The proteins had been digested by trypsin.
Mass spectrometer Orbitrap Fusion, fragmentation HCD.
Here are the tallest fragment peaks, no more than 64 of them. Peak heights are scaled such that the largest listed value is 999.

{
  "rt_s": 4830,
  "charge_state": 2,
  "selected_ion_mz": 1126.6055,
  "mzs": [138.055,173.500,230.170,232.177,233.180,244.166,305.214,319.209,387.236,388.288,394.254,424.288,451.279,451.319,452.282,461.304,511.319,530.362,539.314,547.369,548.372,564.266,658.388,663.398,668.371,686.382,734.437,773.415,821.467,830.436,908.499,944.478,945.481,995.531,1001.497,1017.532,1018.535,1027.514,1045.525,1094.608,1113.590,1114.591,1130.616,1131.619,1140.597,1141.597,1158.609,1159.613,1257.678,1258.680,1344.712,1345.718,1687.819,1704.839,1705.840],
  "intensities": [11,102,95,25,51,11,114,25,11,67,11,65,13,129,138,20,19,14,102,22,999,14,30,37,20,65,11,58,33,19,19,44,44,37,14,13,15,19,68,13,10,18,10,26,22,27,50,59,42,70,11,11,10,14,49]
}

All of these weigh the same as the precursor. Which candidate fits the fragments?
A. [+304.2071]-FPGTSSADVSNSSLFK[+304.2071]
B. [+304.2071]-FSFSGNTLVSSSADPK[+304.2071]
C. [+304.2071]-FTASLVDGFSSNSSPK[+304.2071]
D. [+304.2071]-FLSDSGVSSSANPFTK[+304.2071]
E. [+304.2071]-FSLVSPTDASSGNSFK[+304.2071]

B, [+304.2071]-FSFSGNTLVSSSADPK[+304.2071]. Tally of matched b and y ions: 4 for A, 19 for B, 4 for C, 3 for D and 3 for E.

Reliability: very high, 99%
Identified fragments:
548.37: y2
452.28: b1
451.32: y1
305.21: tag ion
539.31: b2
1045.53: b7
686.38: b3
424.29: a1
1159.61: b8 13C
773.42: b4
1158.61: b8
945.48: b6 13C
944.48: b6
1257.68: b9
663.40: y3
995.53: y7
821.47: y5
658.39: a3
1141.60: b8-18 13C
1140.60: b8-18
668.37: b3-18
908.50: y6
1027.51: b7-18
511.32: a2
830.44: b5
1018.54: a7 13C
530.36: y2-18
1704.84: b14
1094.61: y8
1017.53: a7
734.44: y4
1345.72: b10 13C
1344.71: b10
1130.62: a8
1687.82: b14-17